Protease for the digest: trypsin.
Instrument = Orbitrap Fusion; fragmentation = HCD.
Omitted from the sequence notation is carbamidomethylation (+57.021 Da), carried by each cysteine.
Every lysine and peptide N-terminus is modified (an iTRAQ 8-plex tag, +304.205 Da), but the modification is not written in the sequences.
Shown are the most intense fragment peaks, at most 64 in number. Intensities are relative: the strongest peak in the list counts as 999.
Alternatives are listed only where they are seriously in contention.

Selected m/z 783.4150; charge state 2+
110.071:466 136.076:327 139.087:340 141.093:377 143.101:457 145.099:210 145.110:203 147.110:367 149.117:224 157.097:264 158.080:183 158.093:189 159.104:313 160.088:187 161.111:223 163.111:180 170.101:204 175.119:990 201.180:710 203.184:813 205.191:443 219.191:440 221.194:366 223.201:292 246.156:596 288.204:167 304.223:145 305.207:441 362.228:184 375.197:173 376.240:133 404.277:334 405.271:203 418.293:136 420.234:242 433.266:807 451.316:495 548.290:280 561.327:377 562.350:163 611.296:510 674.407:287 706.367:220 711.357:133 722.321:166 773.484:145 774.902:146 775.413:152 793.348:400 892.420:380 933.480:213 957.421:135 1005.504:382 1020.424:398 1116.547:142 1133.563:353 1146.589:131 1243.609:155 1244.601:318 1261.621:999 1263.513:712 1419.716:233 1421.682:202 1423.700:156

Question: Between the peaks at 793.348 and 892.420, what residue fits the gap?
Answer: A difference of 99.072 is observed; it matches valine (V), residue mass 99.068.

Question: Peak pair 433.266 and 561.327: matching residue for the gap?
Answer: The interval measures 128.061 and matches glutamine (Q), residue mass 128.059.

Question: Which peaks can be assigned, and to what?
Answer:
175.119	y1
246.156	y2
375.197	y3
722.321	y6
793.348	y7
892.420	y8
1005.504	y9
1133.563	y10
433.266	b1
561.327	b2
674.407	b3
773.484	b4
158.093	y1-NH3
1116.547	y10-NH3
405.271	a1
774.902	precursor-NH3++

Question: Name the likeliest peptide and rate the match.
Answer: QQLVASMEEAR
Posterior probability: 0.99
Competing matches: -

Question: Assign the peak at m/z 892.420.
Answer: Ion: y8. m/z: 892.420. Corresponds to the last 8 residues (VASMEEAR), charge 1+.

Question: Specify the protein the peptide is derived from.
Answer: Plectin (A0A8D0NHE9), residues 3308 to 3318 (other genes whose proteins hold it: 25).

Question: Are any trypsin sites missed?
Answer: There are none.